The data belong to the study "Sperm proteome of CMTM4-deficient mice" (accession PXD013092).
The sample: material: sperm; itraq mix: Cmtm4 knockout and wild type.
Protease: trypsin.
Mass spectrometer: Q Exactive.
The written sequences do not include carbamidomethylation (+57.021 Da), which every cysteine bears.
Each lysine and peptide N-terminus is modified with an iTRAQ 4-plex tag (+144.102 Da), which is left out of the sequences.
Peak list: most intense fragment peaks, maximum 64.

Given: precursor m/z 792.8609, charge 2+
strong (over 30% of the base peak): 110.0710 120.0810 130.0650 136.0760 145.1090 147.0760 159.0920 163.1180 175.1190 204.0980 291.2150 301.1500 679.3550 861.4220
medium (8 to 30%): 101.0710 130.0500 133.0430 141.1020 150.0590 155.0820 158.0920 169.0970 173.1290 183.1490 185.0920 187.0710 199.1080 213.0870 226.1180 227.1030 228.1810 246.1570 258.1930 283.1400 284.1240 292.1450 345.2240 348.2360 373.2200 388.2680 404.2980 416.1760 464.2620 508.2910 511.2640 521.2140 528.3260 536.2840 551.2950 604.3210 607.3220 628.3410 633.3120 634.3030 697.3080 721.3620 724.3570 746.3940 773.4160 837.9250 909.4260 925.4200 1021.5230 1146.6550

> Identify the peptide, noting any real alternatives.
M[Oxidation]FGSNLDLMDPGQ
P(correct): 0.99

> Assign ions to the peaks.
y_1 = 147.0760; y_2 = 204.0980; y_3 = 301.1500; y_4 = 416.1760; b_1 = 292.1450; b_5 = 697.3080; b_7 = 925.4200; y_1-NH3 = 130.0500; y_2-NH3 = 187.0710; y_3-H2O = 283.1400; y_3-NH3 = 284.1240; b_5-CH4SO = 633.3120; b_6-CH4SO = 746.3940; b_7-CH4SO = 861.4220; Imm-Q = 101.0710; Imm-F = 120.0810; intact tag = 145.1090